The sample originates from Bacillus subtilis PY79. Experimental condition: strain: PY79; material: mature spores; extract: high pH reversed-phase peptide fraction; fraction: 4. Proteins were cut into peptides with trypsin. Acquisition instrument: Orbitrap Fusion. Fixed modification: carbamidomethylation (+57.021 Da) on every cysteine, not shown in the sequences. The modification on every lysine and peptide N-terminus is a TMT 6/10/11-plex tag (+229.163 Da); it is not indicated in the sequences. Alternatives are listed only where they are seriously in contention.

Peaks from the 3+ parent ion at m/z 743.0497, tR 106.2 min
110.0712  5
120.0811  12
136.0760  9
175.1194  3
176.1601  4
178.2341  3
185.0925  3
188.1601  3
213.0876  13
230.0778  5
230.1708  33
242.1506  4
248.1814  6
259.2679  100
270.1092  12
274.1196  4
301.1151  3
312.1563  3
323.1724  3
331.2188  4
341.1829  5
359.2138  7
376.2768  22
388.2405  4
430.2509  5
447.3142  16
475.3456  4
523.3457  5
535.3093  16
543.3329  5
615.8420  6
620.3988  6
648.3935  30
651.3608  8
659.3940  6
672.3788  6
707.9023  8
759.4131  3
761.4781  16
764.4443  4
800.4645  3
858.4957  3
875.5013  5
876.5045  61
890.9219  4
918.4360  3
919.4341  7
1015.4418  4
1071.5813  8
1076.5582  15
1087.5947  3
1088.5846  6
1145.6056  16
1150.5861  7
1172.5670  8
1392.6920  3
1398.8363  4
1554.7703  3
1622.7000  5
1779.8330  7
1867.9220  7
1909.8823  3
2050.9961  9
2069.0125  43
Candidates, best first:
#1 EALESYIDTFFPNAK + an aluminium ion in place of three protons (+23.958 Da) (site open) (confidence 40%)
#2 something unlisted (confidence 60%)
Precursor neutral mass: 2226.127 Da
Fragment ions: 376.2768 y1, 447.3142 y2, 359.2138 b1, 430.2509 b2, 543.3329 b3, 672.3788 b4, 759.4131 b5, 331.2188 a1, 120.0811 immonium F, 136.0760 immonium Y, 230.1708 tag ion